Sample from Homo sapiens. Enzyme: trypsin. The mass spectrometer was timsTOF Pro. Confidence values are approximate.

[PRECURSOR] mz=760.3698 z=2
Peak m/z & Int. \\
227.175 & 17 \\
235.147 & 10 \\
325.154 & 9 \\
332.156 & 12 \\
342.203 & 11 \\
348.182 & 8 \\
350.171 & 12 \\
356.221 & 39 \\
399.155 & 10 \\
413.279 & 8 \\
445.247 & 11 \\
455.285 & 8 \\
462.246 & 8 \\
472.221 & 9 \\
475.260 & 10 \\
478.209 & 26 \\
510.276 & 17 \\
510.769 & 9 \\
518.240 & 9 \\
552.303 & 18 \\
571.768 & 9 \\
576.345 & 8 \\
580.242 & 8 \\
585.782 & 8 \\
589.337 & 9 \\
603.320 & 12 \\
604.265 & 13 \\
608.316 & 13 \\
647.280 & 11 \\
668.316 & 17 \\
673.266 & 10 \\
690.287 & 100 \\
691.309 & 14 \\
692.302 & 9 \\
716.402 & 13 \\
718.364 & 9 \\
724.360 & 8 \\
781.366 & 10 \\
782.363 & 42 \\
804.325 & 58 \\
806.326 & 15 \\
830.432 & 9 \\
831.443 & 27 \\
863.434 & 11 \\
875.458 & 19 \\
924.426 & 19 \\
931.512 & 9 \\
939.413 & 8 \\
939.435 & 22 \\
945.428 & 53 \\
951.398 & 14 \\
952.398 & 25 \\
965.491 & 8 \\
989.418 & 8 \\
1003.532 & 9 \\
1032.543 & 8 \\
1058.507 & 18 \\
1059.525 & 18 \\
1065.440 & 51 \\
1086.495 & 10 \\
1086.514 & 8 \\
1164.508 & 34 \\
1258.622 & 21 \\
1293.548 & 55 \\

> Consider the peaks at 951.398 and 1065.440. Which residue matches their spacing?
The residue matching the gap of 114.042 is asparagine (N), residue mass 114.043.

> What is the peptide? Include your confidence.
ILEVNFNPDC(pam)ER
Est. probability: 0.99

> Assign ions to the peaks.
b2 at 227.175, int LEV at 342.203, b3 at 356.221, b4 at 455.285, y3 at 478.209, b5-17 at 552.303, y10(2+) at 647.280, y5-17 at 673.266, y5 at 690.287, b6 at 716.402, y6 at 804.325, b7 at 830.432, y7 at 951.398, y8 at 1065.440, y9 at 1164.508, y10 at 1293.548